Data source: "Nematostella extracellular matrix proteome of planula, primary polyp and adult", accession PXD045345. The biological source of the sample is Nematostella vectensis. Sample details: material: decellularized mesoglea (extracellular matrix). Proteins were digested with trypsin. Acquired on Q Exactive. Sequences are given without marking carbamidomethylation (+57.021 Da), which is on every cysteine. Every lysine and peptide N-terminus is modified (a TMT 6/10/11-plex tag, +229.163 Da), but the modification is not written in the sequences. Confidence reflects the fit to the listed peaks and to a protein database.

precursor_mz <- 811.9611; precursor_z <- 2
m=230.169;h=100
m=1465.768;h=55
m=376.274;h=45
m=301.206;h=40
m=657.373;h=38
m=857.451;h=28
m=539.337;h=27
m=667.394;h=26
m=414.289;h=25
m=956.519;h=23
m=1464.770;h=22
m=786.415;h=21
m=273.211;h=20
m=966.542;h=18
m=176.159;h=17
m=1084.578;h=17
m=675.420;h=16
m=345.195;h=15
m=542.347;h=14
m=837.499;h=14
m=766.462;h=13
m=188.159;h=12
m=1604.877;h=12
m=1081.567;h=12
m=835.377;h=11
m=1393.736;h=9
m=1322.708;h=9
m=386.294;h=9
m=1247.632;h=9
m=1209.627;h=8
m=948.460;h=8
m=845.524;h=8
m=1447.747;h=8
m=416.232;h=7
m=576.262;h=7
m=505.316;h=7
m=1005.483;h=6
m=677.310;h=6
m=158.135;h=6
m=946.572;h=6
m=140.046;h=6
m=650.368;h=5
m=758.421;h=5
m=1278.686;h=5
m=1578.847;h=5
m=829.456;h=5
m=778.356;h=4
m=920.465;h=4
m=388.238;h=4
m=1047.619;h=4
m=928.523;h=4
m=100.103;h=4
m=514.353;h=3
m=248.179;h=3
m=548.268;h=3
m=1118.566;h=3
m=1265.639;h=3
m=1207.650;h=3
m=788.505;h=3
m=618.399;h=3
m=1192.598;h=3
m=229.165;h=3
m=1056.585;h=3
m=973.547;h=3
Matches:
1. ALQDEAVQYK | almost certain
Calculated mass: 1621.9081 Da; Precursor error: -0.3 ppm; Share of listed intensity explained: 64%; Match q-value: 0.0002
Assigned peaks: tag ion at 230.169, a1 at 273.211, b1 at 301.206, y1 at 376.274, a2 at 386.294, b2 at 414.289, a3 at 514.353, y2 at 539.337, b3 at 542.347, y3-17 at 650.368, b4 at 657.373, y3 at 667.394, a5 at 758.421, y4 at 766.462, b5 at 786.415, a6 at 829.456, y5 at 837.499, b6 at 857.451, a7 at 928.523, b7 at 956.519, y6 at 966.542, a8 at 1056.585, y7 at 1081.567, b8 at 1084.578, y8-17 at 1192.598, y8 at 1209.627, b9 at 1247.632, y9 at 1322.708